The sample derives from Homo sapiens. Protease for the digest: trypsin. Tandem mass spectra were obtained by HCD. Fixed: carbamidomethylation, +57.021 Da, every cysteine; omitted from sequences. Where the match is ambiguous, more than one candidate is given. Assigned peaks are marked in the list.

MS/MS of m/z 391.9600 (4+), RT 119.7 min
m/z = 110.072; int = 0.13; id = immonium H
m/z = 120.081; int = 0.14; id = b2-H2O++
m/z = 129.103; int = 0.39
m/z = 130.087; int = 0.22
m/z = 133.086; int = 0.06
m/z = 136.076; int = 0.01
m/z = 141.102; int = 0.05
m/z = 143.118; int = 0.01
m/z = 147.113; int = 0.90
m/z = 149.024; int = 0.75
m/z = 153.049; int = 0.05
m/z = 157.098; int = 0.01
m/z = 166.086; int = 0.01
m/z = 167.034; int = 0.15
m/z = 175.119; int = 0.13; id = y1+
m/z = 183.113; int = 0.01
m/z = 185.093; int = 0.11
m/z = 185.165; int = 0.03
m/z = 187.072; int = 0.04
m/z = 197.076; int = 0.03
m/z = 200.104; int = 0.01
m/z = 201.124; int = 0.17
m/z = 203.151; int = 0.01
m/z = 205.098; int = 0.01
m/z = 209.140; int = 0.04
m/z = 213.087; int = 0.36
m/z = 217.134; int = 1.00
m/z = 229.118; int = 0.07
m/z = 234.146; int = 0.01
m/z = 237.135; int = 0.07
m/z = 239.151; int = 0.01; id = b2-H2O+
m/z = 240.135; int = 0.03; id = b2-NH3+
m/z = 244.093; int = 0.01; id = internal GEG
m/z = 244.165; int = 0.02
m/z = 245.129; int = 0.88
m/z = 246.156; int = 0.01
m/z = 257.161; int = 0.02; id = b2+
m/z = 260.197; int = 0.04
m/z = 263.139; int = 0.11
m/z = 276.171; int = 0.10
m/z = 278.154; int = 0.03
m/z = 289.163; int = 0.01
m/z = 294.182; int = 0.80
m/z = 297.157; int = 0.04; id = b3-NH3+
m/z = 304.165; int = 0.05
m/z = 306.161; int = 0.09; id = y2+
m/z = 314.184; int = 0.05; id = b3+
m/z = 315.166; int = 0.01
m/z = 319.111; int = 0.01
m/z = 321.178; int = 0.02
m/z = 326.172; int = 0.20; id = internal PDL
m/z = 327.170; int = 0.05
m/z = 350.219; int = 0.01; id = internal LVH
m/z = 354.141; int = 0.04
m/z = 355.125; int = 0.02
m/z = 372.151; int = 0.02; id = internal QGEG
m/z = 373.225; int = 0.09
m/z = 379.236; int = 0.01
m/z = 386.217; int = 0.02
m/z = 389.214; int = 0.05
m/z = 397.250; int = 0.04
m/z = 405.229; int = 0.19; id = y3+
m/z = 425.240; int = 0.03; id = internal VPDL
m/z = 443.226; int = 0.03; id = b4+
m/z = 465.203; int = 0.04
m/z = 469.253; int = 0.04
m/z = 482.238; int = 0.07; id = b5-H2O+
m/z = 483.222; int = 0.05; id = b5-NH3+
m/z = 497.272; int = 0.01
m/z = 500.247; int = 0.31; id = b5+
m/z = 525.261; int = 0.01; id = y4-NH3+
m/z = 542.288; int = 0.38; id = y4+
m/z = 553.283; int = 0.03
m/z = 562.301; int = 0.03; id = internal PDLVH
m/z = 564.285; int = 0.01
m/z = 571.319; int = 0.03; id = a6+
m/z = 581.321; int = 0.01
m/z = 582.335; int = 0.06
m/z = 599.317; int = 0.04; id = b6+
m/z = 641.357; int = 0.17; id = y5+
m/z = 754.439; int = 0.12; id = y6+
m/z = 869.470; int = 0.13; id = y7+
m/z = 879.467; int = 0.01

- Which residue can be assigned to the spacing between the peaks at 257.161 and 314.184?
  Observed 57.023, residue mass 57.021, matched to glycine (G).

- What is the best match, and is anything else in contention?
  KQGEGVPDLVHVMR
Reliability: probable, 90%

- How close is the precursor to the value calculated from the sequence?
  Error in ppm: -5.3 (calculated m/z 391.9621).

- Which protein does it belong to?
  Protein phosphatase 1A (PPM1A, P35813), residues 322 to 335.